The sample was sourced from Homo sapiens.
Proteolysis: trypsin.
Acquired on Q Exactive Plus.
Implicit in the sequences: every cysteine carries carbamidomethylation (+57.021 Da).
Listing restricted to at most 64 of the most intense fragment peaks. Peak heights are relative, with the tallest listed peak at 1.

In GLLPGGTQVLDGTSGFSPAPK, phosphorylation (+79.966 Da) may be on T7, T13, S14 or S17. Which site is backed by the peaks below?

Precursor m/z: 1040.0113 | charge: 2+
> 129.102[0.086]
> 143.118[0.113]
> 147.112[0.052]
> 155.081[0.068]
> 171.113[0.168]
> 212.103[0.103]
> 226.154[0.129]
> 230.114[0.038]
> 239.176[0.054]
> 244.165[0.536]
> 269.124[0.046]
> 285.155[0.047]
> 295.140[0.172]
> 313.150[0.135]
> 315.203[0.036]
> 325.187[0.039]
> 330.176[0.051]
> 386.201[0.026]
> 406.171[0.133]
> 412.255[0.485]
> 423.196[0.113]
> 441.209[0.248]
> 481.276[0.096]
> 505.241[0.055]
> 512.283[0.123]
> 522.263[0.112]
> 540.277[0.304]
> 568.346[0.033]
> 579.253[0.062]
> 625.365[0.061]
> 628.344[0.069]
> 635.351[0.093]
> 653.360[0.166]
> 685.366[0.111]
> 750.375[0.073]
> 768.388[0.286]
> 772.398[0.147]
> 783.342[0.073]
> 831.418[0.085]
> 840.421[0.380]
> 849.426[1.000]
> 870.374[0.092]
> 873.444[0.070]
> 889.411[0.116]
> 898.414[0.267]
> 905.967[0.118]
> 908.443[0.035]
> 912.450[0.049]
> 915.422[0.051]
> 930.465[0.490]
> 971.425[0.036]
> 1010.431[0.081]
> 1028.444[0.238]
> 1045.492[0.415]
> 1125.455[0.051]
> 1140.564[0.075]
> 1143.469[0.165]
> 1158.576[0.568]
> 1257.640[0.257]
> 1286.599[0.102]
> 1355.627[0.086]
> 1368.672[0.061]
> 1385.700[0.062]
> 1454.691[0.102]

S17 accounts for y5 at 579.253 and y7 at 783.342, which S14 cannot do. The evidence from y5 at 579.253, y7 at 783.342 and y8 at 870.374 fits S17 and not T13. What is seen for y8 at 870.374, y10 at 1028.444 and y11 at 1143.469 fits S17 and does not fit T7. Modification site S17, peptide GLLPGGTQVLDGTSGFS(+79.97)PAPK.

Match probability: 0.99
What each peak is:
y1	147.11
y2	244.17
y3	315.20
y4	412.26
y5	579.25
y7	783.34
y8	870.37
y9	971.43
y10	1028.44
y11	1143.47
y13	1355.63
y18^2	898.41
b2	171.11
y1-H2O	129.10
y2-H2O	226.15
y5-H3PO4	481.28
y6-H3PO4	628.34
y7-H3PO4	685.37
y8-H3PO4	772.40
y9-H3PO4	873.44
y10-H3PO4	930.47
y10-H2O	1010.43
y11-H3PO4	1045.49
y11-H2O	1125.46
y12-H3PO4	1158.58
y13-H3PO4	1257.64
y14-H3PO4	1385.70
y18-H3PO4^2	849.43
y18-H2O^2	889.41
y19-H3PO4^2	905.97
a2	143.12
int(PG)	155.08
int(PGG)	212.10
int(TQ)	230.11
int(PGGT)	313.15
int(LPGG)	325.19
int(GTQV)	386.20
int(PGGTQ)	441.21
int(PGGTQV)	540.28